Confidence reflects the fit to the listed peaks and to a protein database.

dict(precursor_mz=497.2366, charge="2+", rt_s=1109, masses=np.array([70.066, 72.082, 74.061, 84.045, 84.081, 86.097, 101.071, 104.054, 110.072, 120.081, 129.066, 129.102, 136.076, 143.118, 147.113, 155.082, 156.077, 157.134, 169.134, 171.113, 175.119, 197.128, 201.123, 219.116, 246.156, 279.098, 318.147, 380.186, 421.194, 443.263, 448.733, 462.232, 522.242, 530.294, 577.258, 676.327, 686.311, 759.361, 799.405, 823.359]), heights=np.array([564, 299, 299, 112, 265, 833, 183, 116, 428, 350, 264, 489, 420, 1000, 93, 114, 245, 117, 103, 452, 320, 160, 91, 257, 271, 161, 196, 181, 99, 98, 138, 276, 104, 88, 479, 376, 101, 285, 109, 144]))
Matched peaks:
ion	m/z
y1 +R	175.119
y2 +A	246.156
y4 +SE	462.232
y5 +D	577.258
y6 +V	676.327
y7 +M[+15.9949]	823.359
b2 +GI	171.113
b3 +M[+15.9949]	318.147
y7-CH4SO	759.361
a2	143.118
imm. V	72.082
imm. E-H2O	84.045
imm. L/I	86.097
imm. M	104.054
Call: GIM[+15.9949]VDSEAR [99%]
Modifications: oxidation on M3
Calculated monoisotopic mass: 992.4597 Da
Error: -1.1 ppm
Explained intensity: 48%
Bond coverage: 6 of 8
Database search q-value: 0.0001
Source protein: Small ribosomal subunit protein uS8 (rpsH, Q1D761)
Order not shown by the fragments: G1-I2, S6-E7

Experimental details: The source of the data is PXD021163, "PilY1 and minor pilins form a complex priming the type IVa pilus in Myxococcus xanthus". organism=Myxococcus xanthus DK 1622. Sample details: strain: DK1622 derivative. The sample was digested using trypsin. Data were collected on Q Exactive.